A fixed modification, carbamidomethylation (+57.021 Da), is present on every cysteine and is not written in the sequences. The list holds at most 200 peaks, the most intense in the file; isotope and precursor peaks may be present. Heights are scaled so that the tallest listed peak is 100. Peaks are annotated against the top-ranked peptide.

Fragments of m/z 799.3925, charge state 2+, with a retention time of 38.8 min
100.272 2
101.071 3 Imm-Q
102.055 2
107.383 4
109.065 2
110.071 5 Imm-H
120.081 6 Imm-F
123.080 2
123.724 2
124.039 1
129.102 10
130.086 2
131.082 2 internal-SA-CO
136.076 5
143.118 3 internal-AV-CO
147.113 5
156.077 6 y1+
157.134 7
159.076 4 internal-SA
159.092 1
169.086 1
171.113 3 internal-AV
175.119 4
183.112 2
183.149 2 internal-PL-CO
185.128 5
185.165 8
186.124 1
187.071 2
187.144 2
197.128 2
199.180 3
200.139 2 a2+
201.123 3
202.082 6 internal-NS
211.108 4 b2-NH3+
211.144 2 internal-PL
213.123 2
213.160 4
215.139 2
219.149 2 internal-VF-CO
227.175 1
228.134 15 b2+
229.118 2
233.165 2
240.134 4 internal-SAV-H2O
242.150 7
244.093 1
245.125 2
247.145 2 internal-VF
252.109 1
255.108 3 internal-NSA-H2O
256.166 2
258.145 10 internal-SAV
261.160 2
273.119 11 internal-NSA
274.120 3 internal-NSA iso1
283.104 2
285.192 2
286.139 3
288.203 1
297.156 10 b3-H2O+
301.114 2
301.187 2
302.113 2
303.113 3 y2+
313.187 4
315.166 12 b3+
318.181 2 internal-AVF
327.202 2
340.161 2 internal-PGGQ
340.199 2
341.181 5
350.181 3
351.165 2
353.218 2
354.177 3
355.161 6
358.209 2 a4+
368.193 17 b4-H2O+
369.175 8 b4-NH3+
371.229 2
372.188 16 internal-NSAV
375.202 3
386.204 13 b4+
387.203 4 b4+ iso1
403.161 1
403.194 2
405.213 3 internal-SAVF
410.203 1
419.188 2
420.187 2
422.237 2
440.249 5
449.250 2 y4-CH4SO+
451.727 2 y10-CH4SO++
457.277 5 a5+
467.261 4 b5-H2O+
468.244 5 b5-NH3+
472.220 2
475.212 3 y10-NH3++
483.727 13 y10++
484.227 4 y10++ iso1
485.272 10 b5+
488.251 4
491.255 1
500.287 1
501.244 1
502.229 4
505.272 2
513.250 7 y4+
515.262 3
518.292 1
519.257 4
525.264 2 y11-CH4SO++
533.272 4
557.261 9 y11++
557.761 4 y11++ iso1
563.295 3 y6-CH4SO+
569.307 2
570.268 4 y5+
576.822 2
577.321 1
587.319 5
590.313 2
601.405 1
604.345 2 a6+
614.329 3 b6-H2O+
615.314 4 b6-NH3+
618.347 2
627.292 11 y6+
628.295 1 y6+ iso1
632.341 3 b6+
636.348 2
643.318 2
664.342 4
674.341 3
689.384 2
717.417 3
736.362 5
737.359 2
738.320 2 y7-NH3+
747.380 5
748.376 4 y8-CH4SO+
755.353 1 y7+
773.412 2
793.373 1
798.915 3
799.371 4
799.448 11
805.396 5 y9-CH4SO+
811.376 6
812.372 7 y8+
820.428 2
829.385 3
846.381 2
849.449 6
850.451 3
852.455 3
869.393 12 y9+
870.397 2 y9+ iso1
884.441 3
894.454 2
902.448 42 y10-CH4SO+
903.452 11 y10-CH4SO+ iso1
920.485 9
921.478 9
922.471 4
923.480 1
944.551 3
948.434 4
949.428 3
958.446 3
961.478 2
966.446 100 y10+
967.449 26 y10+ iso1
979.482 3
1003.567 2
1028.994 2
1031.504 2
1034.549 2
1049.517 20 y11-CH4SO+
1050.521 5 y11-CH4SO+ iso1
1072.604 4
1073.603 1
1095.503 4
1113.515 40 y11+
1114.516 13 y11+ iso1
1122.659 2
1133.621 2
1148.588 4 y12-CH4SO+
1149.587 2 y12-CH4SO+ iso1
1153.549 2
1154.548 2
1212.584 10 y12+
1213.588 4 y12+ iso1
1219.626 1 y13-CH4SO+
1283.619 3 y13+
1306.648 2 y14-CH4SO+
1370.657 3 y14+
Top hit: LNSAVFPGGQGGPLM[Oxidation]H (prob. 99%)
PTMs: oxidation on M15
Backbone bonds with an ion: 13 of 15
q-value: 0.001
Measured neutral mass: 1596.770 Da
Specificity: one end was not made by the enzyme
Residues whose order the peaks leave open: L1-N2, P13-L14

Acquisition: Digestion enzyme: trypsin. Which instrument and fragmentation? Orbitrap Exploris 480 and HCD.